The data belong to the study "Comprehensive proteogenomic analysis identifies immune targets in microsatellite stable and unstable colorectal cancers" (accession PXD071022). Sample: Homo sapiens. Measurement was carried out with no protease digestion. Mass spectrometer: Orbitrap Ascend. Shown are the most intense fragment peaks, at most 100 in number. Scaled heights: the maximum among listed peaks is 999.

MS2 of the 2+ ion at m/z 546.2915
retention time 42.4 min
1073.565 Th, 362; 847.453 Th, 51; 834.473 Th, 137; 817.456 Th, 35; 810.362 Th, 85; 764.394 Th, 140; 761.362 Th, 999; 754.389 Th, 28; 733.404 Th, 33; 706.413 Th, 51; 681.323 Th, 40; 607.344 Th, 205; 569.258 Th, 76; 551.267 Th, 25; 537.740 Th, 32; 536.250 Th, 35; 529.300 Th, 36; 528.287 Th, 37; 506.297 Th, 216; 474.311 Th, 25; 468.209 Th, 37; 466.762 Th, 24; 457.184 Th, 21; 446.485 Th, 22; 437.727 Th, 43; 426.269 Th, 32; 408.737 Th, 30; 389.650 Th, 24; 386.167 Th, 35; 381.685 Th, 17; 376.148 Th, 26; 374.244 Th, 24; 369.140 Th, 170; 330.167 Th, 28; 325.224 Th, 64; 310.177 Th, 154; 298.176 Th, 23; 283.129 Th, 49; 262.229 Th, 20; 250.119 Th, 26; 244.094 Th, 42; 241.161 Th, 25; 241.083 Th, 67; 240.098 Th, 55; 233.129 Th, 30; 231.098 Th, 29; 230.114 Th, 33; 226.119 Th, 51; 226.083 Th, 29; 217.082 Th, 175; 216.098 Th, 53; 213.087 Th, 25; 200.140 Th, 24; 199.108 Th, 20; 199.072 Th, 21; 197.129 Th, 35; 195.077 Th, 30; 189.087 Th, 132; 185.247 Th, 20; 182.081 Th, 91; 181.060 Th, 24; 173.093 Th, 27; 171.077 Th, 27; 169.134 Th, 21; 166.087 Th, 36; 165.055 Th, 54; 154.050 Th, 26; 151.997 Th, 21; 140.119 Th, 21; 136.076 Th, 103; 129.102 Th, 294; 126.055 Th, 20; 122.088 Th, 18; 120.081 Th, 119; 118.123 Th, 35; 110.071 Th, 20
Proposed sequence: QEQVTPVKY [confident]
Modifications: none | Chemical formula: C49H78N12O16 | Theoretical neutral mass: 1090.5659 Da | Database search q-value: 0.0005 | Species: Homo sapiens | Residues the ladder does not order: Q1-E2, P6-V7
Assigned peaks: 506.297 [y4+]; 607.344 [y5+]; 369.140 [b3-NH3+]; 310.177 [y2+]; 764.394 [b7-H2O+]; 834.473 [y7+]; 136.076 [imm. Y]; 182.081 [y1+]; 569.258 [b5-NH3+]; 241.083 [b2-NH3+]; 325.224 [internal-PVK]; 240.098 [b2-H2O+]; 706.413 [y6+]; 468.209 [b4-NH3+]; 386.167 [b3+]; 230.114 [a2+]; 426.269 [internal-TPVK]; 408.737 [y7-H2O++]; 298.176 [internal-VTP]